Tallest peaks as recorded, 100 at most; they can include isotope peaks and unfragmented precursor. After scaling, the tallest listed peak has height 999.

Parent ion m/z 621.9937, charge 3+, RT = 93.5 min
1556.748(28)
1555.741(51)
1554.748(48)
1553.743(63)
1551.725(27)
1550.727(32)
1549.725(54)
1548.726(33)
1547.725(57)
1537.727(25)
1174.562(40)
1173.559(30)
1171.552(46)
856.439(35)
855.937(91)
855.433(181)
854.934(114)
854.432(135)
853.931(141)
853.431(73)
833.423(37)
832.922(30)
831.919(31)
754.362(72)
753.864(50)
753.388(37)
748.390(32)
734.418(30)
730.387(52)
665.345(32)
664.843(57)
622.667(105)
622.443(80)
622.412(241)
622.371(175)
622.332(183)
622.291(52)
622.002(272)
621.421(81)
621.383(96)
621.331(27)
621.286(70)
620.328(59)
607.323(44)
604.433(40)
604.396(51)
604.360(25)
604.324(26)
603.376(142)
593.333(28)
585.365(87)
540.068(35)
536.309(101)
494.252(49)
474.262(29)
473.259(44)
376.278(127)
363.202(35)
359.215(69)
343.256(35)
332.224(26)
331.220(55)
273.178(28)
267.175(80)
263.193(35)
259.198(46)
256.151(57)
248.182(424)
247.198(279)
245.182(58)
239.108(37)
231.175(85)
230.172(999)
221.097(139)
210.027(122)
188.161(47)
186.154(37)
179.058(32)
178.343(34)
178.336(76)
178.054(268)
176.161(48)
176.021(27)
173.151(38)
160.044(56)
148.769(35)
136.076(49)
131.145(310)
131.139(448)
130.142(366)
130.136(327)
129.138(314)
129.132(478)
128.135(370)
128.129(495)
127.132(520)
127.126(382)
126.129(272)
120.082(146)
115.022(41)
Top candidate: [TMT6plex]-ENFLFLTPDC[Carbamidomethyl]K[TMT6plex] + a sodium ion in place of a proton (+21.982 Da) (site open) [tentative, 40%]; alternatively something unlisted [tentative, 60%]
What each peak is: 230.172 (cleaved tag) | 127.132 (reporter) | 128.129 (reporter) | 129.132 (reporter) | 131.139 (reporter) | 127.126 (reporter) | 128.135 (reporter) | 130.142 (reporter) | 130.136 (reporter) | 129.138 (reporter) | 131.145 (reporter) | 126.129 (reporter) | 622.002 (precursor+++) | 622.332 (precursor+++ isotope) | 120.082 (Imm-F) | 376.278 (y(1)) | 536.309 (y(2)) | 231.175 (cleaved tag isotope) | 359.215 (b(1)) | 620.328 (b(3)) | 331.220 (a(1)) | 473.259 (b(2)) | 753.388 (y(10)++) | 474.262 (b(2) isotope) | 621.331 (b(3) isotope) | 332.224 (a(1) isotope)

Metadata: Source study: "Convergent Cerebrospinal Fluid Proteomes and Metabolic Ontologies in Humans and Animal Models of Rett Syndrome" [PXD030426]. The study's record names Homo sapiens and Rattus norvegicus. Protein digestion was performed with trypsin. Precursors were fragmented using HCD; instrument: Orbitrap Fusion Lumos.